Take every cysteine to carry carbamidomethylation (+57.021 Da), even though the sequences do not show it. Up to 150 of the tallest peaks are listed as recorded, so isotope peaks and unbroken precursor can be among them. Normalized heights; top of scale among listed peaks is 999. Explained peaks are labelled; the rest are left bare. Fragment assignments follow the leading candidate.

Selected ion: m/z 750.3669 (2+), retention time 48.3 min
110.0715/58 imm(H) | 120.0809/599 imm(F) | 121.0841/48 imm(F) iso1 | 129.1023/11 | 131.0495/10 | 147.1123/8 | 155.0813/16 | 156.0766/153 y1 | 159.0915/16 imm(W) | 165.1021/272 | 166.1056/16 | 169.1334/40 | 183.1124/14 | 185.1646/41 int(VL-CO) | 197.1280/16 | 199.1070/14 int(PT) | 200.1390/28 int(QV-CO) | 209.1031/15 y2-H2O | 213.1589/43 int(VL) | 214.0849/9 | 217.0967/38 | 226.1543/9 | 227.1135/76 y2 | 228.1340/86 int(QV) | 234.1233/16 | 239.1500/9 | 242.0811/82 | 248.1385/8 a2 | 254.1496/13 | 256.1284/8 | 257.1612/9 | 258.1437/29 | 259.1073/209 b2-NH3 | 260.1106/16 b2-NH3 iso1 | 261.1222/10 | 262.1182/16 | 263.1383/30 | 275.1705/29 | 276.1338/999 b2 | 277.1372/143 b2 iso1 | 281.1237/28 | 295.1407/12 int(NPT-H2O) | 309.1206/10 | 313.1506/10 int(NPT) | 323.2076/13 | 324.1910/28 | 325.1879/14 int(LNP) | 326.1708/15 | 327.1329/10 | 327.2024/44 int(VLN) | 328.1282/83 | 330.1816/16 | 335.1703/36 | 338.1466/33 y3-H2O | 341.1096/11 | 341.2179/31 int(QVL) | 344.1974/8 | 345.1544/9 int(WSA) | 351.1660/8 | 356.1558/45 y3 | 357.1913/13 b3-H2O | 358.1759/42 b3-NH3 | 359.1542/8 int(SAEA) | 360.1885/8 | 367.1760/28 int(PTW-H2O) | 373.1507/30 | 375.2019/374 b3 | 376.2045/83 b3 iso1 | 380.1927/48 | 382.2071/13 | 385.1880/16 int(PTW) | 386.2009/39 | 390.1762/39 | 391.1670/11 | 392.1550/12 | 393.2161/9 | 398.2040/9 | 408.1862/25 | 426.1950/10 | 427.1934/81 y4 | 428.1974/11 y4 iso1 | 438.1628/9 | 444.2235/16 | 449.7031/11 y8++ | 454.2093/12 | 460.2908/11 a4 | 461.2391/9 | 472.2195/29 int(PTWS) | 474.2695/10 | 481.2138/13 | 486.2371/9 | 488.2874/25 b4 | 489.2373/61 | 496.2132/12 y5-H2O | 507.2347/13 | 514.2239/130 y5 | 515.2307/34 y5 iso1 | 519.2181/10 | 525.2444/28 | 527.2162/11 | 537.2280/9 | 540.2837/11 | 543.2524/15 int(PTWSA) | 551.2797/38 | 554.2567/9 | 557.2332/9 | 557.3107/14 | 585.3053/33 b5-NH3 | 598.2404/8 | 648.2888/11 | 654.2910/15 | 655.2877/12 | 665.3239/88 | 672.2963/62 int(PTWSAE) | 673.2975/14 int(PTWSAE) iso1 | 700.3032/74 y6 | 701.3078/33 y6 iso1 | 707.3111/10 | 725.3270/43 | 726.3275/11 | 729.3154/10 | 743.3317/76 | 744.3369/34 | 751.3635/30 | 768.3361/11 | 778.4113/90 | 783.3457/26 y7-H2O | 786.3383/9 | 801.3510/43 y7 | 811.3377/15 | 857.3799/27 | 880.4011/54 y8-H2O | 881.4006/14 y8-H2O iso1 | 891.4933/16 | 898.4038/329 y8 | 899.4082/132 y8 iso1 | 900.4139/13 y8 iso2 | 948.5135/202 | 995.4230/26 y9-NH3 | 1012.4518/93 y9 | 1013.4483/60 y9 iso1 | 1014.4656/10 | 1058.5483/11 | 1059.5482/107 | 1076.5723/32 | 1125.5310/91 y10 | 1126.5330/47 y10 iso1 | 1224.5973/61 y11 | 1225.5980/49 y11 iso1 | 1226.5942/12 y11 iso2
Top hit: FQVLNPTWSAEAH
Match confidence: 99%
Alternative assignments: nothing close
Formula: C69H98N18O20
Calculated monoisotopic mass: 1498.7205 Da
Error: -0.8 ppm
Bonds covered: 11 of 12
From protein: NAD-dependent protein lipoamidase sirtuin-4, mitochondrial (SIRT4, Q9Y6E7)
Position in protein: 185-197

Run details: Sample species: Homo sapiens. Tandem mass spectra were obtained by HCD.